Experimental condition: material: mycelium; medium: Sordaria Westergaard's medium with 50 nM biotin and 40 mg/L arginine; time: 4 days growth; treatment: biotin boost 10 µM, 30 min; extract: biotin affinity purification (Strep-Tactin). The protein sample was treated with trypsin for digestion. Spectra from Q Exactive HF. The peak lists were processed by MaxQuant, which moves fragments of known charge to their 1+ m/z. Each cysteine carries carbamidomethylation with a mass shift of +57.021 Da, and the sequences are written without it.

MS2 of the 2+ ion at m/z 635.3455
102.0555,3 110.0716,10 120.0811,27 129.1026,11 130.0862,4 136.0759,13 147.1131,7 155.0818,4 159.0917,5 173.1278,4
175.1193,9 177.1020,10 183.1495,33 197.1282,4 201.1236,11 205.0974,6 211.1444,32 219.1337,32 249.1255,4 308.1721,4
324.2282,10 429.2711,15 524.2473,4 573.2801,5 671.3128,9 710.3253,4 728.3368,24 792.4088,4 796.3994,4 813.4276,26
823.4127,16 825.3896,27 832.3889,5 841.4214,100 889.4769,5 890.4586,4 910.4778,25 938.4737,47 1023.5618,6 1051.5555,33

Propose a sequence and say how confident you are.
LGHSEFGLPILS
Conf.: very strong

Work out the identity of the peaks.
102.06 (immonium E) | 110.07 (immonium H) | 120.08 (immonium F) | 177.10 (internal-FG-CO) | 183.15 (internal-LP-CO) | 201.12 (y2-H2O) | 205.10 (internal-FG) | 211.14 (internal-LP) | 219.13 (y2) | 308.17 (b3) | 324.23 (internal-LPI) | 429.27 (y4) | 524.25 (b5) | 671.31 (b6) | 710.33 (b7-H2O) | 728.34 (b7) | 813.43 (a8) | 823.41 (b8-H2O) | 841.42 (b8) | 910.48 (a9) | 938.47 (b9) | 1023.56 (a10) | 1051.56 (b10)

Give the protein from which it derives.
Biotin carboxylase (SMACR_09567, A0A8S8ZG96), residues 1134 to 1145.

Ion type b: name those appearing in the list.
b3, b5, b6, b7, b8, b9 and b10.

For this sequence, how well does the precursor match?
Expected m/z 635.3455; deviation 0.0 ppm.

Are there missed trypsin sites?
Missed sites: 0.